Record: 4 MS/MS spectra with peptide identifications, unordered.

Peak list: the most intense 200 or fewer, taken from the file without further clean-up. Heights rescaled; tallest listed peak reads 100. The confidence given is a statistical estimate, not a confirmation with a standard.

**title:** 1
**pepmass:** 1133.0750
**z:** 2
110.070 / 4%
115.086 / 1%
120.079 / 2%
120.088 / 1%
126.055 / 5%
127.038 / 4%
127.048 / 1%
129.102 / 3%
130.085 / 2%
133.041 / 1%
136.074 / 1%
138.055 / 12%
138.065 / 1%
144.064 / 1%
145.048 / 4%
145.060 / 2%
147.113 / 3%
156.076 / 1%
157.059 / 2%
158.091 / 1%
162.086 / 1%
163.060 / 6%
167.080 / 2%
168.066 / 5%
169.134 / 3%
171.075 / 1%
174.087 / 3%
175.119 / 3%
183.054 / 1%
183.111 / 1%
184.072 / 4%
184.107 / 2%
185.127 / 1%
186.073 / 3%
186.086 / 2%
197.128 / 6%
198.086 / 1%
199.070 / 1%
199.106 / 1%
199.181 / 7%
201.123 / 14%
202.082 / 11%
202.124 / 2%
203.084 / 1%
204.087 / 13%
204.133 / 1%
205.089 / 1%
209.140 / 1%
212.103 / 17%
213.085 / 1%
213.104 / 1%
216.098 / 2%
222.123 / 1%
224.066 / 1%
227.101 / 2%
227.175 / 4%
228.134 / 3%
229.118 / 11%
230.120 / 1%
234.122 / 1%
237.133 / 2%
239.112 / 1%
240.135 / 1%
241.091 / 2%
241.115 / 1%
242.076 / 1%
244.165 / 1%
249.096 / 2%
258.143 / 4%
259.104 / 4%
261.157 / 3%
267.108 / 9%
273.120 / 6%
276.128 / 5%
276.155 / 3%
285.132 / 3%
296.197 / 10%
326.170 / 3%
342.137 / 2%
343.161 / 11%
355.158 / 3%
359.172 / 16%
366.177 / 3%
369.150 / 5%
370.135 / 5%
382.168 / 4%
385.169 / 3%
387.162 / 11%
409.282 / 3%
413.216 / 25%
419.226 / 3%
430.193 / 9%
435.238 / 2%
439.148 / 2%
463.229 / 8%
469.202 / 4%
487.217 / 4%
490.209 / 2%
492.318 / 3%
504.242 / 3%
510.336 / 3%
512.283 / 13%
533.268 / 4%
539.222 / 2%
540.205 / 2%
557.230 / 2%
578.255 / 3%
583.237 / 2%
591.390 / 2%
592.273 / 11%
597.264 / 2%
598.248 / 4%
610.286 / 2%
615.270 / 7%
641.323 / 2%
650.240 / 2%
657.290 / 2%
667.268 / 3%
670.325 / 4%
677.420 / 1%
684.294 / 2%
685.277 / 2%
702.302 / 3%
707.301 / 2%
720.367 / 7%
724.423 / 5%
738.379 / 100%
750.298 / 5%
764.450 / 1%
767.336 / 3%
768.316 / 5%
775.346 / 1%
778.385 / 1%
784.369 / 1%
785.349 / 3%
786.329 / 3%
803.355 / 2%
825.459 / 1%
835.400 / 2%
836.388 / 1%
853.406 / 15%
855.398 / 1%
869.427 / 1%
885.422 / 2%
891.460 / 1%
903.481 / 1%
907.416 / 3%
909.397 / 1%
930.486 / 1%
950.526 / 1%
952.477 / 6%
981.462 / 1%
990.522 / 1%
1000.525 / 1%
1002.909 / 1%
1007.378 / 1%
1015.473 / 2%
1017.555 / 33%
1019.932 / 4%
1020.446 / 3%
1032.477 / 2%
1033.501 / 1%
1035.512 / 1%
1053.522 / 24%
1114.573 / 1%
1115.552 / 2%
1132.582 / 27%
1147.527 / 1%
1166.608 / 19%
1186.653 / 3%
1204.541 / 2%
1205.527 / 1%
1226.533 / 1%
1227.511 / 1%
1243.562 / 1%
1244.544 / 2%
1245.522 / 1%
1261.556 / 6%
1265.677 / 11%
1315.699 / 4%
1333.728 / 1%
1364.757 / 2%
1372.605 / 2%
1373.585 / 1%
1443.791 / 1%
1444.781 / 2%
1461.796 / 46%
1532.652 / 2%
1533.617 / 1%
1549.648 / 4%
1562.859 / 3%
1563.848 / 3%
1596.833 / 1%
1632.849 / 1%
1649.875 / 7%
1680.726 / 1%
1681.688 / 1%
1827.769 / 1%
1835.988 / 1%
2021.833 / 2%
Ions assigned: 147.113: y1 +K | 276.155: y2 +E | 413.216: y3 +H | 512.283: y4 +V | 641.323: y5 +E | 738.379: y6 +P | 853.406: y7 +D | 952.477: y8 +V | 1053.522: y9 +T | 1166.608: y10 +I | 1265.677: y11 +V | 1364.757: y12 +V | 1461.796: y13 +P | 1562.859: y14 +T | 1649.875: y15 +S | 229.118: b2 +DI | 343.161: b3 +N | 430.193: b4 +S | 487.217: b5 +G | 615.270: b6 +Q | 702.302: b7 +S | 803.355: b8 +T | 129.102: y1-H2O | 130.085: y1-NH3 | 258.143: y2-H2O | 720.367: y6-H2O | 835.400: y7-H2O | 836.388: y7-NH3 | 1035.512: y9-H2O | 1443.791: y13-H2O | 1444.781: y13-NH3 | 1632.849: y15-NH3 | 469.202: b5-H2O | 597.264: b6-H2O | 598.248: b6-NH3 | 684.294: b7-H2O | 685.277: b7-NH3 | 785.349: b8-H2O | 786.329: b8-NH3 | 981.462: b10-H2O | 201.123: a2 | 145.060: internal SG | 158.091: internal GQ-CO | 169.134: internal PV-CO | 174.087: internal NS-CO | 184.072: internal NS-H2O | 186.086: internal GQ | 197.128: internal PV | 198.086: internal QS-H2O | 199.106: internal TP | 202.082: internal NS | 209.140: internal VH-CO | 213.085: internal DP | 216.098: internal QS | 227.101: internal PE | 228.134: internal IN | 237.133: internal VH | 239.112: internal HE-CO | 241.091: internal NSG-H2O | 249.096: internal HE-H2O | 259.104: internal NSG | 267.108: internal HE | 273.120: internal SGQ | 296.197: internal PVV | 326.170: internal PEV | 366.177: internal EVH | 387.162: internal NSGQ | 409.282: internal PVVI | 463.229: internal PEVH | 592.273: internal PEVHE | 110.070: Imm-H | 203.084: internal NS isotope | 230.120: b2 isotope
Top candidate: DINSGQSTPVVITVDPEVHEK with an M+1 precursor - 99%
PTMs: none
Elemental formula: C97H158N26O36
Calculated mass: 2263.1332 Da
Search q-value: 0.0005
Observed mass: 2264.135 Da (M+1 peak)

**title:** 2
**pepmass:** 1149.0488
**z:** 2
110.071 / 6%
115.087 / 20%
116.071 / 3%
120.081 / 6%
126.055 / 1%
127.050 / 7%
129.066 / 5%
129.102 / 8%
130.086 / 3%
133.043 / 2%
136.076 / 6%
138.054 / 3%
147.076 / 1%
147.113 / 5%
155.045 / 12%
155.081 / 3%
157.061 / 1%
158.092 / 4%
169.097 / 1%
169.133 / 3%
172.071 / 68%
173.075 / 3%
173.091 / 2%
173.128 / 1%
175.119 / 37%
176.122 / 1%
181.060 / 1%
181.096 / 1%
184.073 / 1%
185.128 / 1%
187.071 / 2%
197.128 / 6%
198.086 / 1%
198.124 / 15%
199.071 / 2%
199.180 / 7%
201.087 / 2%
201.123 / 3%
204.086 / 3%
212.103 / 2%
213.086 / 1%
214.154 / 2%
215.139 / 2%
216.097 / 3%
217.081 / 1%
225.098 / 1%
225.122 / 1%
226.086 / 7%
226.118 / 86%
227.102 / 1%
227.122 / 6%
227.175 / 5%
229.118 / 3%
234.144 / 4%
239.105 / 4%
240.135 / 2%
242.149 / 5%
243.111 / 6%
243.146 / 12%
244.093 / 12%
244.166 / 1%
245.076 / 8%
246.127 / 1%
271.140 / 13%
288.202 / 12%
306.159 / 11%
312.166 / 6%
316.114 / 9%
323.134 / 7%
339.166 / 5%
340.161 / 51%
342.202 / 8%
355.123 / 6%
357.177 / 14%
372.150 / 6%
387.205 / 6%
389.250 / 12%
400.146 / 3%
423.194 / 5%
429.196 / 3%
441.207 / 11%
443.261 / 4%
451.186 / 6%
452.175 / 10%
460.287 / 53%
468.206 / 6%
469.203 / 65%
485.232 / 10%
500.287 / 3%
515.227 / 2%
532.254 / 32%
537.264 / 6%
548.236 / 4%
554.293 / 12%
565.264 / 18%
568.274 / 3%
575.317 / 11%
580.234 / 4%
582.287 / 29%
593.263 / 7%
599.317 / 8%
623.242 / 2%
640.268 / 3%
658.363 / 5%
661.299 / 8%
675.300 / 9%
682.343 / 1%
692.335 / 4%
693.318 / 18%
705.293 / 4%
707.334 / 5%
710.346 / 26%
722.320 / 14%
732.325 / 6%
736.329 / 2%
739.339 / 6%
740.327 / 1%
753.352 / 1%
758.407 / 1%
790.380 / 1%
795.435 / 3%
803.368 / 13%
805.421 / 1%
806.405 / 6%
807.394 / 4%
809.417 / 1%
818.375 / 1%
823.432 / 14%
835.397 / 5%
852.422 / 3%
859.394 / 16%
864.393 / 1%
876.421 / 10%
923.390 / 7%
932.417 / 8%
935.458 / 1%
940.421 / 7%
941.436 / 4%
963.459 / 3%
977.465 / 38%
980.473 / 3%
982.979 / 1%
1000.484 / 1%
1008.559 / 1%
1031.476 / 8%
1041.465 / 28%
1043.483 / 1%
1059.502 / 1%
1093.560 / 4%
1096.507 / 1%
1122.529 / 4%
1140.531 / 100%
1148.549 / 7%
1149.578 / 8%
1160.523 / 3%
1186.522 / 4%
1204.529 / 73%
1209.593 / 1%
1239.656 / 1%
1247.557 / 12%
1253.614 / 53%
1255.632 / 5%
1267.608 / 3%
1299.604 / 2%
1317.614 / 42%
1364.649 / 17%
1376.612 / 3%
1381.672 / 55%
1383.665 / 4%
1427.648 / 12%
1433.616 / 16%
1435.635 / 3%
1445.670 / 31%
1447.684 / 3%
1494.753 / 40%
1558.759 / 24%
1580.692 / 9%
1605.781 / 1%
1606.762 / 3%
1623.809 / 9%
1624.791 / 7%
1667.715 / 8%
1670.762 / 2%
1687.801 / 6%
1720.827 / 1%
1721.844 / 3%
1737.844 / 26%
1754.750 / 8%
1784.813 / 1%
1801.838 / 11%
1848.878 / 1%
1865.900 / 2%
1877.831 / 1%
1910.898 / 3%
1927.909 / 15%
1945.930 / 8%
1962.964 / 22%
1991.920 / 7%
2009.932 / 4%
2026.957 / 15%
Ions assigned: 175.119: y1 +R | 288.202: y2 +L | 389.250: y3 +T | 460.287: y4 +A | 575.317: y5 +D | 940.421: y7 +W(diox)M(ox) | 1041.465: y8 +T | 1204.529: y9 +Y | 1317.614: y10 +I | 1445.670: y11 +Q | 1558.759: y12 +L | 1687.801: y13 +E | 1801.838: y14 +N | 2026.957: y16 +PQ | 172.071: b2 +GN | 271.140: b3 +V | 739.339: b7 | 852.422: b8 +L | 980.473: b9 +Q | 1093.560: b10 +I | 158.092: y1-NH3 | 443.261: y4-NH3 | 876.421: y7-CH4SO | 923.390: y7-NH3 | 977.465: y8-CH4SO | 1186.522: y9-H2O | 1253.614: y10-CH4SO | 1299.604: y10-H2O | 1381.672: y11-CH4SO | 1427.648: y11-H2O | 1494.753: y12-CH4SO | 1623.809: y13-CH4SO | 1670.762: y13-NH3 | 1737.844: y14-CH4SO | 1784.813: y14-NH3 | 1865.900: y15-CH4SO | 1962.964: y16-CH4SO | 2009.932: y16-NH3 | 155.045: b2-NH3 | 593.263: b6-NH3 | 835.397: b8-NH3 | 963.459: b9-NH3 | 243.146: a3 | 1140.531: precursor-NH3^2 | 339.166: internal NEL-H2O | 340.161: internal PQN | 357.177: internal NEL | 372.150: internal QNE | 469.203: internal PQNE | 485.232: internal QNEL | 582.287: internal PQNEL | 710.346: internal PQNELQ | 136.076: Imm-Y | 173.075: b2 isotope | 176.122: y1 isotope
Top candidate: GNVPQNELQIYTW(diox)M(ox)DATLR - 90%
PTMs: dioxidation on W13 and oxidation on M14
Elemental formula: C99H153N27O34S
Calculated mass: 2296.0794 Da
Error: +1.6 ppm
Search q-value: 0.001
Observed mass: 2296.083 Da

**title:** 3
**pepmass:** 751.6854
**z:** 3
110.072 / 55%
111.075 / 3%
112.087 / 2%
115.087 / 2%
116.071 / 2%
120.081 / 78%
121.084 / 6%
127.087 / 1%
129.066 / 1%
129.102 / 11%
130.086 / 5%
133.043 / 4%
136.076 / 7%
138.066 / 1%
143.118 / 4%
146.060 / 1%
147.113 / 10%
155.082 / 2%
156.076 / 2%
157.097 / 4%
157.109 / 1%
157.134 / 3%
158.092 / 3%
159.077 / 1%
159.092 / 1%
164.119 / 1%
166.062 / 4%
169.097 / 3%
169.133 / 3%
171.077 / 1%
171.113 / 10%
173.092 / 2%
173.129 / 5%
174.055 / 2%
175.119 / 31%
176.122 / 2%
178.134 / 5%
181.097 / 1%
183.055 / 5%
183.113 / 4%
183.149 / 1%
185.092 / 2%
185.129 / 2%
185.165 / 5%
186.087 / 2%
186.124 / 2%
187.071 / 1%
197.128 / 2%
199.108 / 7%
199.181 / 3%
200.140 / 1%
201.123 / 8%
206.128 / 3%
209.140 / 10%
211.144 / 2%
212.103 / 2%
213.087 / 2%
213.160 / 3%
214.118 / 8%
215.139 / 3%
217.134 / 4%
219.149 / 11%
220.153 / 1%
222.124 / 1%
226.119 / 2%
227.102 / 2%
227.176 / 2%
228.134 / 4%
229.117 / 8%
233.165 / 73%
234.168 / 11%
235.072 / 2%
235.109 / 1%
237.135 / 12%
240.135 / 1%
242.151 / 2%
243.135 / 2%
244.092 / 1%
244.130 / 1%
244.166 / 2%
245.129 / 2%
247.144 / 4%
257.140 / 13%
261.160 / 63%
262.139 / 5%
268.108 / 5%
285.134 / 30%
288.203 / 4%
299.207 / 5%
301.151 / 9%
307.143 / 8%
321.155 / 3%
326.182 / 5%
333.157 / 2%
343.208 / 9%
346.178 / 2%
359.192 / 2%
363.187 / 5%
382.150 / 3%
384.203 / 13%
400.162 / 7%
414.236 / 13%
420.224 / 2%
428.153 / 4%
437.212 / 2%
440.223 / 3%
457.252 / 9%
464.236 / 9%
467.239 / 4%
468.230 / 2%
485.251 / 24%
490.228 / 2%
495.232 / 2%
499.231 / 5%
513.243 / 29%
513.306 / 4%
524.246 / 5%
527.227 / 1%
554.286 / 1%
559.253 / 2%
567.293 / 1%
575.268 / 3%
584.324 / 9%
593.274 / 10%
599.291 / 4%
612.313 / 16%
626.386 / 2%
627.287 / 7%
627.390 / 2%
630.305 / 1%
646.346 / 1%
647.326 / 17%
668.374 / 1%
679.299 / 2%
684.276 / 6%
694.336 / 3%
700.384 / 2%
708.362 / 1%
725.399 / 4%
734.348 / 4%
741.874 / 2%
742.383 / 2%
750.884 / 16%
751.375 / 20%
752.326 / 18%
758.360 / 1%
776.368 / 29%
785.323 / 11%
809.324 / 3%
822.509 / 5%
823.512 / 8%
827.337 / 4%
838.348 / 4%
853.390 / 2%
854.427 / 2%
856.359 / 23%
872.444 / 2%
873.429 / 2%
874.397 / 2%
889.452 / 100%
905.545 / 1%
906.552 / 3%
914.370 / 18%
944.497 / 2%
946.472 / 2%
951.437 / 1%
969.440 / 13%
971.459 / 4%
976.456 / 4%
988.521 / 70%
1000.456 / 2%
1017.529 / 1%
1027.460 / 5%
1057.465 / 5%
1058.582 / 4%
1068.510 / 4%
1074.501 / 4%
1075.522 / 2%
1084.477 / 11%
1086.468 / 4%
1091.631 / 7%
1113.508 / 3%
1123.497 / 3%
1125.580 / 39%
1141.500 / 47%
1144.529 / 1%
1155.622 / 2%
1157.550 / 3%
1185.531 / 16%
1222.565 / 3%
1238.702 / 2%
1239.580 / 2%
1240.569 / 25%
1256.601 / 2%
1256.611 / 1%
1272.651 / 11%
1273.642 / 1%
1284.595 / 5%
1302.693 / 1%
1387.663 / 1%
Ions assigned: 175.119: y1 +R | 437.212: y3 +FD | 524.246: y4 +S | 684.276: y5 +C(cam) | 785.323: y6 +T | 856.359: y7 +A | 969.440: y8 +I | 1068.510: y9 +V | 201.123: b2 +VT | 490.228: b4 +W(diox)A | 627.287: b5 +H | 853.390: b7 +PE | 1000.456: b8 +F | 1057.465: b9 +G | 1185.531: b10 +Q | 593.274: b10^2 | 1284.595: b11 +V | 157.109: y1-H2O | 158.092: y1-NH3 | 838.348: y7-H2O | 951.437: y8-H2O | 183.113: b2-H2O | 173.129: a2 | 599.291: a5 | 1256.601: a11 | 333.157: internal FGQ | 559.253: internal PEFGQ | 110.072: Imm-H | 112.087: Imm-R-NH3 | 120.081: Imm-F | 133.043: Imm-C(cam) | 159.092: Imm-W | 111.075: Imm-H isotope | 121.084: Imm-F isotope | 176.122: y1 isotope
Top candidate: VTW(diox)AHPEFGQVIATC(cam)SFDR - 85%
PTMs: dioxidation on W3 and carbamidomethylation on C15
Elemental formula: C100H145N27O31S
Calculated mass: 2252.0321 Da
Error: +1.0 ppm
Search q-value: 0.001
Observed mass: 2252.034 Da

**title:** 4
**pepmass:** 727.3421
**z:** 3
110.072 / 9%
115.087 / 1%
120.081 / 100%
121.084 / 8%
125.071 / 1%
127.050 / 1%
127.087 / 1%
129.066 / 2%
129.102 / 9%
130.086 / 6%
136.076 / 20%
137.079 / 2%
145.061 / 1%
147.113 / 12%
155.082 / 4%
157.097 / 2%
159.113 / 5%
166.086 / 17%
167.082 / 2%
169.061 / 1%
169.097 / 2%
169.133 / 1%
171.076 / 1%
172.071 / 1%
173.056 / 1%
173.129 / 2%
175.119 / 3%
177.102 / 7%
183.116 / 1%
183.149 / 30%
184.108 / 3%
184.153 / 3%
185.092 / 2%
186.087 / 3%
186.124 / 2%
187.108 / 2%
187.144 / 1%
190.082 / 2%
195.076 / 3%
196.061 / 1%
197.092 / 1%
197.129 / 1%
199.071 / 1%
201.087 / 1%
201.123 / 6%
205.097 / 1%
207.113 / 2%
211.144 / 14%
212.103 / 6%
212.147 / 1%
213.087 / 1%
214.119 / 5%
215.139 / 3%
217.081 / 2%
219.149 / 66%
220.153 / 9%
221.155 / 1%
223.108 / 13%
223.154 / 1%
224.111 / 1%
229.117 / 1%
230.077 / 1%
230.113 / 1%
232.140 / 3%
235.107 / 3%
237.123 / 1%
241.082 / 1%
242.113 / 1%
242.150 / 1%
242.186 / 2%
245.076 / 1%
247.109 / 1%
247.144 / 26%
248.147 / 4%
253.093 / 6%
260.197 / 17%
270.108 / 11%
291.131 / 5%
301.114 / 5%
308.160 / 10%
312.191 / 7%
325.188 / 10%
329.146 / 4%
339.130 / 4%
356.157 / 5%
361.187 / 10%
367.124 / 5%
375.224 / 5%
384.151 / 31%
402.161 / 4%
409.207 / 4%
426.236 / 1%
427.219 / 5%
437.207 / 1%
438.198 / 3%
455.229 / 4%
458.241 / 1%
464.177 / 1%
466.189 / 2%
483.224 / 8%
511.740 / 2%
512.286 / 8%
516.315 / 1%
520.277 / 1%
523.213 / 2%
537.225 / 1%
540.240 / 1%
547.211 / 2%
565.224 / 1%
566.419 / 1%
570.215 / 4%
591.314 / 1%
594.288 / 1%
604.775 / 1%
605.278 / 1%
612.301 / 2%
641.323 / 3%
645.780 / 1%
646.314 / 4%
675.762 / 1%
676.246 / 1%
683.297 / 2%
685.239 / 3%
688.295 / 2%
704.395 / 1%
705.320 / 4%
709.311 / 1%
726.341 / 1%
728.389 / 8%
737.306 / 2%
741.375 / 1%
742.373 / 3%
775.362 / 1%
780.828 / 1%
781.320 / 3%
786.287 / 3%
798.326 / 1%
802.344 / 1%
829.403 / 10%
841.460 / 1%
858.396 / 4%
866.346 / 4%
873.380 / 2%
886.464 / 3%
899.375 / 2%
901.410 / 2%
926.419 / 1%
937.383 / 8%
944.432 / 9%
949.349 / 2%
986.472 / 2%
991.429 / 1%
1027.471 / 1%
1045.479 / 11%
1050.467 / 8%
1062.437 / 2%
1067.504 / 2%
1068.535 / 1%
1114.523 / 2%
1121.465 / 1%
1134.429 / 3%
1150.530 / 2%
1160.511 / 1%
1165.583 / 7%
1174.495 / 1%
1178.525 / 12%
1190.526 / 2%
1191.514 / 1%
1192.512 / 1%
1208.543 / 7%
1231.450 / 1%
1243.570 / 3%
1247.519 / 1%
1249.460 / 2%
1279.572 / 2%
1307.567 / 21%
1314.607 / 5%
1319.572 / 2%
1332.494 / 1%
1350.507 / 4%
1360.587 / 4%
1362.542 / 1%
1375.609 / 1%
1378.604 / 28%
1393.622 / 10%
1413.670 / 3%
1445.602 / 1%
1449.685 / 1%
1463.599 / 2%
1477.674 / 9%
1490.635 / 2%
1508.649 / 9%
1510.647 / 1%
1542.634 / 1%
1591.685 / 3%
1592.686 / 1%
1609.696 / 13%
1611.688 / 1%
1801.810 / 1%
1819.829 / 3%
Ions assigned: 147.113: y1 +K | 260.197: y2 +I | 375.224: y3 +D | 512.286: y4 +H | 641.323: y5 +E | 742.373: y6 +T | 829.403: y7 +S | 944.432: y8 +D | 1045.479: y9 +T | 1208.543: y10 +Y | 604.775: y10^2 | 1393.622: y12 +GQ | 1508.649: y13 +N(deam) | 1609.696: y14 +T | 1819.829: y16 +PI | 247.144: b2 +FV | 361.187: b3 +N | 458.241: b4 +P | 129.102: y1-H2O | 130.086: y1-NH3 | 242.186: y2-H2O | 926.419: y8-H2O | 1027.471: y9-H2O | 1190.526: y10-H2O | 1191.514: y10-NH3 | 1319.572: y11-NH3 | 1375.609: y12-H2O | 1490.635: y13-H2O | 1591.685: y14-H2O | 1801.810: y16-H2O | 901.410: y16-H2O^2 | 219.149: a2 | 145.061: internal N(deam)G-CO | 173.056: internal N(deam)G | 183.149: internal PI-CO | 184.108: internal NP-CO | 186.087: internal GQ | 186.124: internal VN-CO | 187.144: internal IT-CO | 197.129: internal IT-H2O | 199.071: internal TN(deam)-H2O | 201.123: internal DI-CO | 211.144: internal PI | 212.103: internal NP | 214.119: internal VN | 215.139: internal IT | 217.081: internal TN(deam) | 229.117: internal DI | 253.093: internal HD | 301.114: internal N(deam)GQ | 312.191: internal PIT | 325.188: internal NPI | 402.161: internal TN(deam)GQ | 426.236: internal NPIT | 427.219: internal PITN(deam) | 464.177: internal N(deam)GQY | 612.301: internal PITN(deam)GQ | 110.072: Imm-H | 120.081: Imm-F | 136.076: Imm-Y | 121.084: Imm-F isotope | 137.079: Imm-Y isotope | 184.153: internal PI-CO isotope | 212.147: internal PI isotope | 220.153: a2 isotope | 221.155: a2 2nd isotope | 248.147: b2 isotope | 605.278: y10^2 isotope | 1192.512: y10-NH3 isotope | 1592.686: y14-H2O isotope
Top candidate: FVNPITN(deam)GQYTDSTEHDIK - 99%
PTMs: deamidation on N7
Elemental formula: C95H142N24O35
Calculated mass: 2179.0069 Da
Error: -1.1 ppm
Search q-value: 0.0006
Observed mass: 2179.004 Da

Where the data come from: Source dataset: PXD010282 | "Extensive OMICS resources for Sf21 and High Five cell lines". Species in the dataset: Spodoptera frugiperda and Trichoplusia ni. Digest: trypsin. Multiply charged fragments may be listed at their singly charged m/z, since the data were charge-deconvoluted.